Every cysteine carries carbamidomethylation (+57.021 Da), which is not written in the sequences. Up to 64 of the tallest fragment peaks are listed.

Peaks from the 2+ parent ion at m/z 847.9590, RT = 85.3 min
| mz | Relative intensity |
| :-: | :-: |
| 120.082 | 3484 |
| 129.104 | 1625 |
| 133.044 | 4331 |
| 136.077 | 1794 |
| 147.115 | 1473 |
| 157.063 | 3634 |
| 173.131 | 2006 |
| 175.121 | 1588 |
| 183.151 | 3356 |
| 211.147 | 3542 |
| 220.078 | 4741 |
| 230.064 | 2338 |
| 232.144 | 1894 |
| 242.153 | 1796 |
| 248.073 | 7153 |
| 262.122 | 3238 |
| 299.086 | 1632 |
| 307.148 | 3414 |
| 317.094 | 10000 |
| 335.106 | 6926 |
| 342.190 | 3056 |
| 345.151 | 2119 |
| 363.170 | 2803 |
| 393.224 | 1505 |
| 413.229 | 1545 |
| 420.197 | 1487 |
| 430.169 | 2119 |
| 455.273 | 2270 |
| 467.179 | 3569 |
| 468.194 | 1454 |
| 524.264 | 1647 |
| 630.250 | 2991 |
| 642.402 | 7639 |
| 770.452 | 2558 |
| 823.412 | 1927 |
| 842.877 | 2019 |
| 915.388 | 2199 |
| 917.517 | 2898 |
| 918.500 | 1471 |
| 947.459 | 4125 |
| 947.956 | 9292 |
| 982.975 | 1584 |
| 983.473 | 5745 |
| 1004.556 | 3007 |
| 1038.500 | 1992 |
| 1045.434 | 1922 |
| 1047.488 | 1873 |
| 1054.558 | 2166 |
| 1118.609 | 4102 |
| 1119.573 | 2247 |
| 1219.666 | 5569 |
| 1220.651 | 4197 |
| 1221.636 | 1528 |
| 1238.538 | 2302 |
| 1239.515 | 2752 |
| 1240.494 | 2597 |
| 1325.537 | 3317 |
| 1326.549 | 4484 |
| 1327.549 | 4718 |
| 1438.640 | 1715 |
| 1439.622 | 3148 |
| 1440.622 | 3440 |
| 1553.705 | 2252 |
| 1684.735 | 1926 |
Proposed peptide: FNTLTNSFQPSLLGR
How sure: 0.99
Formula: C76H119N21O23
Calculated mass: 1693.8788 Da
Error: +14.6 ppm
Backbone bonds with an ion: 9 of 14
Protein: Double-stranded RNA-specific adenosine deaminase (ADAR, P55265)
Location: 852-866
Cleavage: one end was not made by the enzyme
Residues whose order the peaks leave open: F1-N2, S7-F8, P10-L13
Ion assignments: 175.12 -> y1 +R | 232.14 -> y2 +G | 642.40 -> y6 | 770.45 -> y7 +Q | 1004.56 -> y9 +SF | 1118.61 -> y10 +N | 1219.67 -> y11 +T | 262.12 -> b2 +FN | 363.17 -> b3 +T | 120.08 -> imm F

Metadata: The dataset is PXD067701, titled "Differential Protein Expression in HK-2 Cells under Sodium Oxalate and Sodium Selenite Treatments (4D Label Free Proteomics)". The analysed material came from Homo sapiens. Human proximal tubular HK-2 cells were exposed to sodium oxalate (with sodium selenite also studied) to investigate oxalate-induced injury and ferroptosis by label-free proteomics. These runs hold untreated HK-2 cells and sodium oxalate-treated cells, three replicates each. Sample details: strain: HK-2; material: cells. The sample was digested using trypsin. Tandem mass spectra were obtained on Q Exactive by means of HCD fragmentation.